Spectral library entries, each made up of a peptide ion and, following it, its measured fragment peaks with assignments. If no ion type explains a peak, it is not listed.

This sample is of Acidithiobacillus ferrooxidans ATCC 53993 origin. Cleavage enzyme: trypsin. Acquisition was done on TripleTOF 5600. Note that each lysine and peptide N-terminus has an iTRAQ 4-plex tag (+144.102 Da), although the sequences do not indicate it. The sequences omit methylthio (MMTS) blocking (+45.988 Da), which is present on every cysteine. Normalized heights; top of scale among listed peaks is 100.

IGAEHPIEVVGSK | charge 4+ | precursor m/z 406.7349
515.293 = 100 b(4)
652.355 = 52 b(5)
435.267 = 51 y(3)
110.072 = 51 Imm-H
386.252 = 48 b(3)
291.217 = 34 y(1)
358.256 = 26 a(3)
326.678 = 23 b(5)++
378.245 = 21 y(2)
487.301 = 17 a(4)
417.250 = 15 y(3)-H2O
496.269 = 15 b(8)++
340.187 = 13 int. PIE
258.195 = 12 b(1)
230.202 = 9 a(1)
431.746 = 8 b(7)++
624.357 = 7 a(5)
375.206 = 6 b(6)++
360.242 = 5 y(2)-H2O
534.326 = 5 y(4)
315.216 = 5 b(2)
634.346 = 3 b(5)-H2O
749.403 = 1 b(6)
862.478 = 1 b(7)
991.550 = 1 b(8)
Match confidence: almost certain, 99%